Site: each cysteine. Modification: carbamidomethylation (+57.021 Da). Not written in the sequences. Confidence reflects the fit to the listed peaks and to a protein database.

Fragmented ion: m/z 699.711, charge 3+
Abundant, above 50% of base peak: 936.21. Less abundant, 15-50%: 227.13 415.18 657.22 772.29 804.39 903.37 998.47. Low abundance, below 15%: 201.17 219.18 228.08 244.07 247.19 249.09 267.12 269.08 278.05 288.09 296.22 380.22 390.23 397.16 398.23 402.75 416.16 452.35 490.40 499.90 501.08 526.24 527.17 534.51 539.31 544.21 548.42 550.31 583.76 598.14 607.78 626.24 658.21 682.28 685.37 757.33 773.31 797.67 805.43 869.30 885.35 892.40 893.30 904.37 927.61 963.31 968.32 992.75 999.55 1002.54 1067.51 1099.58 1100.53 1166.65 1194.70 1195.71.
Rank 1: LISAIRDNDPVVFLEHMK
Match confidence: 99%
Next best: nothing close
Calculated mass: 2096.1088 Da
Matched intensity: 69%
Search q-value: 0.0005
From protein: Pyruvate dehydrogenase E1 component subunit beta (pdhB, P21882)
Position in protein: 158-175
Protein's organism: Bacillus subtilis
Precursor neutral mass: 2096.111 Da
Termini: one end was not made by the enzyme
Peaks accounted for:
227.13	b2
278.05	y2
296.22	b3-H2O
397.16	y3-H2O
402.75	y6^2
415.18	y3
416.16	y3 iso1
452.35	y7^2
499.90	b9^2
526.24	y4-H2O
527.17	y4-NH3
539.31	b10-H2O^2
544.21	y4
548.42	b10^2
550.31	y9^2
598.14	b11^2
607.78	y10^2
657.22	y5
658.21	y5 iso1
804.39	y6
805.43	y6 iso1
885.35	y7-H2O
892.40	y15^2
903.37	y7
904.37	y7 iso1
936.21	y16^2
992.75	y17^2
998.47	b9
999.55	b9 iso1
1002.54	y8
1099.58	y9
1100.53	y9 iso1
1194.70	b11
1195.71	b11 iso1

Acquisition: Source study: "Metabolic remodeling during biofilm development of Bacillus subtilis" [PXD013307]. In terms of species, the sample is from Bacillus subtilis subsp. subtilis NCIB 3610 = ATCC 6051 = DSM 10. Cell pellets lysed in 6 M guanidine HCl with heating, methanol precipitation, reduction/alkylation (TCEP/CAA) in urea, overnight trypsin digestion, Strata-X desalting; peptides analysed by nanoLC-MS/MS on Orbitrap instruments. Protease for the digest: trypsin. MS2 fragmentation method: HCD. Low-resolution MS/MS; allow 0.5 m/z on fragment masses.